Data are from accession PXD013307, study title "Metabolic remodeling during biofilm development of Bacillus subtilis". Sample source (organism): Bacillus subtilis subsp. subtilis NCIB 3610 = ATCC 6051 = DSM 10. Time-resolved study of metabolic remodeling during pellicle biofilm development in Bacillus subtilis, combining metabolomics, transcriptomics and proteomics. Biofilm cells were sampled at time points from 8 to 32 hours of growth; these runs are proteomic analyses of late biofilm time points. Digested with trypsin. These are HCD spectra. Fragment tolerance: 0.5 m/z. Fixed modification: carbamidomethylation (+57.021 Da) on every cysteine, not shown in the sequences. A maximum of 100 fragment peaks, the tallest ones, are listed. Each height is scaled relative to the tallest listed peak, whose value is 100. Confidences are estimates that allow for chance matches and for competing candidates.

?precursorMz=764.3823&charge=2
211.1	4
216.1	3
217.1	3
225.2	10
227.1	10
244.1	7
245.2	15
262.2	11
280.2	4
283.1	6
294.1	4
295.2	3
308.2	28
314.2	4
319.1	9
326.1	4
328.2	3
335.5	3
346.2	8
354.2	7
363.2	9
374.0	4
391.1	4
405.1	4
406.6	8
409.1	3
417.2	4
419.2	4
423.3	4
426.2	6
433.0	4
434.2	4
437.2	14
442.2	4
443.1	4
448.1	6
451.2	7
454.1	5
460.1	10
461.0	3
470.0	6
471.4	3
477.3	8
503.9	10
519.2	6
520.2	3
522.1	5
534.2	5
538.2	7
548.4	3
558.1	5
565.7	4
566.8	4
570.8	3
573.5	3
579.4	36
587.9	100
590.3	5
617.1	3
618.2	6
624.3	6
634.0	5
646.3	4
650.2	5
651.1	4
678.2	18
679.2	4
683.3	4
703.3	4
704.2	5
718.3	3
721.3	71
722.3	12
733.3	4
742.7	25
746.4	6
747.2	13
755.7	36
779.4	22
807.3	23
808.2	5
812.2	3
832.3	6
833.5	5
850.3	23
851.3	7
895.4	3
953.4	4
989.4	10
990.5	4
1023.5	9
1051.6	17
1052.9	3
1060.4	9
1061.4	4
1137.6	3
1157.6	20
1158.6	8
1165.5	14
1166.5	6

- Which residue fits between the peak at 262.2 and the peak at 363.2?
  For a gap of 101.0, the match is threonine (T), with residue mass 101.0.

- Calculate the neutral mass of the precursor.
  It is 1526.750 Da, since (m/z − 1.00728) × 2 gives that value.

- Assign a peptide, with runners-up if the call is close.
  (-17.03)-QIEPAREPFNTSR (prob. 99%)

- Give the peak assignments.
  225.2 b2; 244.1 y2-H2O; 245.2 y2-NH3; 262.2 y2; 326.1 a3; 346.2 y3-NH3; 354.2 b3; 363.2 y3; 451.2 b4; 460.1 y4-NH3; 461.0 y4-NH3 iso1; 477.3 y4; 503.9 y8^2; 522.1 b5; 587.9 y10^2; 624.3 y5; 678.2 b6; 679.2 b6 iso1; 703.3 y6-H2O; 721.3 y6; 722.3 y6 iso1; 755.7 parent-H2O^2; 779.4 a7; 807.3 b7; 808.2 b7 iso1; 832.3 y7-H2O; 850.3 y7; 851.3 y7 iso1; 989.4 y8-NH3; 990.5 y8-NH3 iso1; 1023.5 a9; 1051.6 b9; 1060.4 y9-NH3; 1061.4 y9-NH3 iso1; 1157.6 y10-NH3; 1158.6 y10-NH3 iso1; 1165.5 b10; 1166.5 b10 iso1

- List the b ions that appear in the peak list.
  b2, b3, b4, b5, b6, b7, b9 and b10.